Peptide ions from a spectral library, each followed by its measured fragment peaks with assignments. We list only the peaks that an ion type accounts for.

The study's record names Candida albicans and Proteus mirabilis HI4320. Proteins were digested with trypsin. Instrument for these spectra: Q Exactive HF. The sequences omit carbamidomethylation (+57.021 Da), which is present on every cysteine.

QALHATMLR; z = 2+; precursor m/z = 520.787
158.092 17 y1-NH3
172.108 20 a2
175.119 63 y1
182.092 38 b2-H2O
183.076 7 b2-NH3
200.103 17 b2
271.176 14 y2-NH3
288.203 6 y2
295.175 13 b3-H2O
296.160 5 b3-NH3
313.186 10 b3
322.186 10 ALH internal
364.697 23 y6^2
402.216 5 y3-NH3
419.242 7 y3
433.217 15 b4-NH3
503.270 5 b5-H2O
504.258 5 b5-NH3
512.277 7 precursor-NH3^2
573.316 6 y5-H2O
574.305 5 y5-NH3
591.328 100 y5
728.386 61 y6
841.471 26 y7
912.510 5 y8
Probability: 99%